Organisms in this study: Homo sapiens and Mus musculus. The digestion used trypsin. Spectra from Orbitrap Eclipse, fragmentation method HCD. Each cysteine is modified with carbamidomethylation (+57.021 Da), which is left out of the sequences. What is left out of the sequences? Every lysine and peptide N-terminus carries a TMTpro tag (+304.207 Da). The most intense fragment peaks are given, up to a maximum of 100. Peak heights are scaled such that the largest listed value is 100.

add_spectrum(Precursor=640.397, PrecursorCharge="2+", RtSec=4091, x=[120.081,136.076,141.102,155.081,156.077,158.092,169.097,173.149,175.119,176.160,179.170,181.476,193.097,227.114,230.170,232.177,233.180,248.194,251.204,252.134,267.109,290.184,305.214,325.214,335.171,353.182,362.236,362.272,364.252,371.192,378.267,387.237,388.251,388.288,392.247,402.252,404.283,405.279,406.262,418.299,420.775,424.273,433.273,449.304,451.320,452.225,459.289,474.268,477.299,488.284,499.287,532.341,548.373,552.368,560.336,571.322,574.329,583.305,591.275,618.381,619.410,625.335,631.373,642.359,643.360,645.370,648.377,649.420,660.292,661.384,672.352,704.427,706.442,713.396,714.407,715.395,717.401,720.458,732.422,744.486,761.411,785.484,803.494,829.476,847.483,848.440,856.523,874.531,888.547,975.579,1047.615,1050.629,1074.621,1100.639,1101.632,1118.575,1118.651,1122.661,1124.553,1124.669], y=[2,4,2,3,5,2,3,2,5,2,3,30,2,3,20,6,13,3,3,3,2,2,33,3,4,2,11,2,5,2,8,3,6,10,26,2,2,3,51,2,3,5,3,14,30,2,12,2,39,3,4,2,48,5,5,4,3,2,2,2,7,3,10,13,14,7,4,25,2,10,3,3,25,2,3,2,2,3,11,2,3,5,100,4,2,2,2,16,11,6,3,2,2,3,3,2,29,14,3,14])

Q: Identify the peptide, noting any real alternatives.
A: TAPGPTK
Match confidence: 98%
Other candidates: none found

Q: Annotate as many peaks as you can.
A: internal AP-CO = 141.10, internal PG = 155.08, internal AP = 169.10, internal PGP = 252.13, cleaved tag = 305.21, internal PGPT = 353.18, a1 = 378.27, y5^2 = 402.25, b1 = 406.26, a2 = 449.30, y1 = 451.32, b2-H2O = 459.29, b2 = 477.30, y2 = 552.37, b4 = 631.37, y3 = 649.42, y4 = 706.44, y5-H2O = 785.48, y5 = 803.49, b6 = 829.48, y6-H2O = 856.52, y6 = 874.53

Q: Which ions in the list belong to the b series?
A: b1, b2, b4 and b6.